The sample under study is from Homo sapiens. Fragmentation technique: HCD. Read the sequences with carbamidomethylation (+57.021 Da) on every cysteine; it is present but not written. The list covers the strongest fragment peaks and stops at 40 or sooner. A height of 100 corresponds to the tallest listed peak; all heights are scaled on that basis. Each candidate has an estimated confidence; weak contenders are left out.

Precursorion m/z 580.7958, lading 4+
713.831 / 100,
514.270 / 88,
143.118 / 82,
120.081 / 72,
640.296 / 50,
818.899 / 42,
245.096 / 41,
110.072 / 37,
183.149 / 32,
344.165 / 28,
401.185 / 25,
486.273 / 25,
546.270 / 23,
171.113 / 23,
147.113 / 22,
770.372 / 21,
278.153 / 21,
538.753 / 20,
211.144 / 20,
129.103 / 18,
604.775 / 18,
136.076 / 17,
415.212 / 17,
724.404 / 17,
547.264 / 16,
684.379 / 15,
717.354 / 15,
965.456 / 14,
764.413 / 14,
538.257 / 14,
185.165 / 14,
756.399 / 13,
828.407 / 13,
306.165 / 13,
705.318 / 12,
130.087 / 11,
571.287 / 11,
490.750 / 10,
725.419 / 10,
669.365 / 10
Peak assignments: 110.072 Imm-H, 120.081 Imm-F, 129.103 y1-H2O, 130.087 y1-NH3, 143.118 a2, 147.113 y1, 171.113 b2, 183.149 int(IP-CO), 211.144 int(IP), 245.096 int(PM[+15.9949]), 278.153 y2, 344.165 int(PM[+15.9949]V), 401.185 int(PM[+15.9949]VG), 415.212 y3, 486.273 a5, 514.270 b5, 538.257 y9-H2O^2, 538.753 y9-NH3^2, 546.270 y14^3, 547.264 y9^2, 571.287 b6, 604.775 y10^2, 640.296 y11^2, 684.379 b7, 705.318 y12-NH3^2, 713.831 y12^2, 717.354 y19^3, 770.372 y13^2, 818.899 y14^2, 828.407 y7, 965.456 y8
Putative peptide: GIPM[+15.9949]VGIPLFADQHDNIAHMK
Conf.: very strong
Theoretical neutral mass: 2319.1504 Da | Precursor mass error: +1.6 ppm | Matched intensity: 89% | Cleavages seen: 14 of 20 | Neutral mass: 2319.154 Da | Residues the ladder does not order: G1-I2, P3-V5, D15-A18